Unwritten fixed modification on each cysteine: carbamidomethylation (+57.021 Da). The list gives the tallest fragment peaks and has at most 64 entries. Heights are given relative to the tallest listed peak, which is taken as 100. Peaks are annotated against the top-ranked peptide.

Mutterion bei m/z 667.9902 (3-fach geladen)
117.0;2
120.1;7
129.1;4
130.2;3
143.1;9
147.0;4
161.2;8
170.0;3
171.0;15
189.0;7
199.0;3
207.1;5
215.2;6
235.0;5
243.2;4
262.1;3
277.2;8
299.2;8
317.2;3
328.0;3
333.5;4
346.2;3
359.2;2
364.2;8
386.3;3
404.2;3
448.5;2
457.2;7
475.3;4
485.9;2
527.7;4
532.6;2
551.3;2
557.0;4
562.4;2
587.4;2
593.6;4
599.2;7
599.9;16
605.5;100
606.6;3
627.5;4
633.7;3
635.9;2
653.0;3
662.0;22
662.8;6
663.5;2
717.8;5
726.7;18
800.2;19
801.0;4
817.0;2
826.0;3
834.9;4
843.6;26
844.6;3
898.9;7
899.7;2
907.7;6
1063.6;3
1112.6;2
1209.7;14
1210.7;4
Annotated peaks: y10(2+) or y15(3+) = 605.5, y14(2+) = 843.6, y13(2+) = 800.2, y12(2+) = 726.7, b2-H2O = 171.0, y10 = 1209.7, a2 = 161.2, b3-H2O = 299.2, imm F = 120.1, b2 = 189.0, y15(2+) = 907.7, y10 iso1 = 1210.7, y1-H2O = 129.1, y1 = 147.0, y2 = 262.1, b4 = 404.2, b3 = 317.2, y9 = 1112.6, b5 = 551.3
Rank 1: STQSFEIPAEFREFADK [99%]
PTMs: none | Theoretical neutral mass: 2000.9480 Da | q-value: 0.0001 | Order taken from the database: S1-T2, E6-I7, A9-A15

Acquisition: Species of origin: Methylorubrum extorquens PA1. Proteins were subjected to digestion with trypsin. Spectra were acquired by HCD fragmentation; the instrument was Orbitrap Fusion. Low-resolution MS/MS; allow 0.5 m/z on fragment masses.